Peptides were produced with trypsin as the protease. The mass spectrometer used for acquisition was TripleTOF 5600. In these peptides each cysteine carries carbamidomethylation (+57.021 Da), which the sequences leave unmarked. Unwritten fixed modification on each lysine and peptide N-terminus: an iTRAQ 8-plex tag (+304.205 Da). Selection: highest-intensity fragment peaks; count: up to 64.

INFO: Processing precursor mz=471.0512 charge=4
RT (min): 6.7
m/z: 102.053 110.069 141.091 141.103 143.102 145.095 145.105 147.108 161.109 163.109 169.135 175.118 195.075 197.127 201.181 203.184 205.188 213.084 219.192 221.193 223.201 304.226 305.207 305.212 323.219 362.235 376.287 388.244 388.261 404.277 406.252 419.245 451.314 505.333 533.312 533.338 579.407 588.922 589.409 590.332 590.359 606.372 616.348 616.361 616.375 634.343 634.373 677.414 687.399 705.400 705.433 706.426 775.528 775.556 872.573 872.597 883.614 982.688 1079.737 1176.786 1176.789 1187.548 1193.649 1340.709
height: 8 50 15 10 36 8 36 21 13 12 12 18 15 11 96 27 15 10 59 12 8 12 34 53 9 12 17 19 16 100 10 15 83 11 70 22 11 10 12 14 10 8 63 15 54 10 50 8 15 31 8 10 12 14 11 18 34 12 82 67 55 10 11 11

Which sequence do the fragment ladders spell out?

The precursor m/z of 471.0512 at charge 4+ translates to a neutral mass of 1880.176 Da.

From the C-terminus, the y series, with water plus one proton (19.018) as its origin:
y1 451.314: +432.296 = K(+304.21)
y2 883.614: +432.300 = K(+304.21)
y3 982.688: +99.074 = V
y4 1079.737: +97.049 = P
y5 1176.789: +97.052 = P
Difference between MH+ and the last y ion: 704.39 = an unread stretch

The b series is read from the N-terminus and starts from a proton (1.007):
b1 404.277: +403.270 = V with the terminal +304.21
b3 634.373: +230.096 = a mass that would fit E + T, or M + V
b4 705.400: +71.027 = A

These steps get as far as V(230.096 Da)APPVKK, leaving the gaps open.

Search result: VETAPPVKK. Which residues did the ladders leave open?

230.096 = ET (calculated 230.090)
Calculated mass 1880.186 Da; observed 1880.176 Da.

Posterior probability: 99%
Peak assignments:
305.212,tag ion
376.287,a1
404.277,b1
451.314,y1
505.333,a2
606.372,a3
616.361,b3-H2O
634.373,b3
677.414,a4
687.399,b4-H2O
705.400,b4
883.614,y2
982.688,y3
1079.737,y4
1176.789,y5